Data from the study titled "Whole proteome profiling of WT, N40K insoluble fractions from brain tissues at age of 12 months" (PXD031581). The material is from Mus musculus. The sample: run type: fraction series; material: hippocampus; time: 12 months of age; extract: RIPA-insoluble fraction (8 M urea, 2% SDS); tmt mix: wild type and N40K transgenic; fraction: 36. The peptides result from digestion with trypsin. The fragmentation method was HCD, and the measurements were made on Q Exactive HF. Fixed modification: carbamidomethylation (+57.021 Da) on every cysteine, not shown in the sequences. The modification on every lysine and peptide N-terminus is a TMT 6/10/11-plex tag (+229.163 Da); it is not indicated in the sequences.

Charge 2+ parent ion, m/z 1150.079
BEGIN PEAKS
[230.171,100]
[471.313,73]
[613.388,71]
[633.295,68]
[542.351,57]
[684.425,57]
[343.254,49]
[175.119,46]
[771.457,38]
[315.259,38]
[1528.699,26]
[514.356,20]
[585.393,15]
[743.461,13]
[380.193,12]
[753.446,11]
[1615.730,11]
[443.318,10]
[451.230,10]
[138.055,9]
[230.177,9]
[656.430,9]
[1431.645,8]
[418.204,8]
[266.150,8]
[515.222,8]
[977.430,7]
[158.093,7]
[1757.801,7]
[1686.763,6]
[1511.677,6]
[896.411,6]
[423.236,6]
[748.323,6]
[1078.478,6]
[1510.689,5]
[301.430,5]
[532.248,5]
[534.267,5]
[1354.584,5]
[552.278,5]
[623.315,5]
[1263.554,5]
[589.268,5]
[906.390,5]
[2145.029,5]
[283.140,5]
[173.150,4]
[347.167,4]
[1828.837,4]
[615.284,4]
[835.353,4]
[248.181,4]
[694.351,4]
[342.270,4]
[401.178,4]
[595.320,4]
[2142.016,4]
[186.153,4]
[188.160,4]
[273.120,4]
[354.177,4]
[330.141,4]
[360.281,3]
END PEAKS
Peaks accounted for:
158.093	y1-17
175.119	y1
230.171	tag ion
266.150	int(PPA)
273.120	y2-17
283.140	int(PAN)
315.259	a1
330.141	y3-17
343.254	b1
347.167	y3
354.177	int(PANA)
380.193	int(PPAN)
401.178	y4-17
418.204	y4
443.318	a2
451.230	int(PPANA)
471.313	b2
514.356	a3
515.222	y5-17
532.248	y5
542.351	b3
552.278	int(PPANAT)
585.393	a4
613.388	b4
615.284	y6-18
633.295	y6
656.430	a5
684.425	b5
743.461	a6
748.323	y7
753.446	b6-18
771.457	b6
835.353	y8
906.390	y9
977.430	y10
1078.478	y11
1263.554	y13
1431.645	y15
1510.689	y16-18
1511.677	y16-17
1528.699	y16
1615.730	y17
1686.763	y18
1757.801	y19
1828.837	y20
Hits:
- IQAAASPPANATAASDTNAGDR 99%
Calculated monoisotopic mass: 2298.1403 Da
Intensity explained: 90%
Cleavages seen: 18 of 21
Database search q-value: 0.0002
Organism: Mus musculus
Residues the ladder does not order: P8-A9, N10-A11, G20-D21